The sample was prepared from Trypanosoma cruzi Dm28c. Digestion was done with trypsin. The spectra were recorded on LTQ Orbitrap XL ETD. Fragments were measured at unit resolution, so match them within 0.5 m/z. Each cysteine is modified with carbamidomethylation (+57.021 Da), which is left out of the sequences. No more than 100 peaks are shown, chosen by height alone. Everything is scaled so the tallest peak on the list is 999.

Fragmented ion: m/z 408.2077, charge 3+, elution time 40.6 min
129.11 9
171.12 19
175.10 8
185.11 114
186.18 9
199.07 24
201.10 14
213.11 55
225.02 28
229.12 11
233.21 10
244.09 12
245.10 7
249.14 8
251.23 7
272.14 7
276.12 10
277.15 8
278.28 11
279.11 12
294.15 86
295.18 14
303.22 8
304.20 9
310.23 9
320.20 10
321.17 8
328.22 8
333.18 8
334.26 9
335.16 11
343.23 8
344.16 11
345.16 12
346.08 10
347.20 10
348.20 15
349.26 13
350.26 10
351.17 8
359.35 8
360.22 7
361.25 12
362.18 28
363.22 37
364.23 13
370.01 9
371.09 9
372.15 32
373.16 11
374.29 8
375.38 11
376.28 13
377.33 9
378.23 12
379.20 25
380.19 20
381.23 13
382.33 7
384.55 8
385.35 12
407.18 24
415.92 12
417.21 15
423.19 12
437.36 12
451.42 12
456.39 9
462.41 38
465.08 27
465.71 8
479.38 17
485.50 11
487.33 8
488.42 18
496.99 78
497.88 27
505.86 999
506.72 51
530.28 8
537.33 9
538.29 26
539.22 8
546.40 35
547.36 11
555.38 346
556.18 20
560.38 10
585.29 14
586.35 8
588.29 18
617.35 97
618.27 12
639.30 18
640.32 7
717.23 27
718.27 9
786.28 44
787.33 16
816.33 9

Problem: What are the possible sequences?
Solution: LVSHFTDEFK
Certainty: near certain

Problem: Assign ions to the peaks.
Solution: 185.11 is a2, 213.11 is b2, 294.15 is y2, 462.41 is y7^2, 465.08 is b8^2, 505.86 is y8^2, 538.29 is y4, 539.22 is y4 iso1, 546.40 is y9-H2O^2, 555.38 is y9^2, 786.28 is y6, 787.33 is y6 iso1

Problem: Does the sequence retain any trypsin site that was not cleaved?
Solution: It has none.

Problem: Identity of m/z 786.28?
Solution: The m/z 786.28 peak is y6, meaning the last 6 residues (FTDEFK), charge 1+.

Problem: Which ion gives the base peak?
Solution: The ion y8^2 gives the peak at m/z 505.86; it corresponds to the last 8 residues (SHFTDEFK), charge 2+.

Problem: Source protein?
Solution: Glucose-regulated protein 78 (TCDM_07868, V5B942), residues 72 to 81.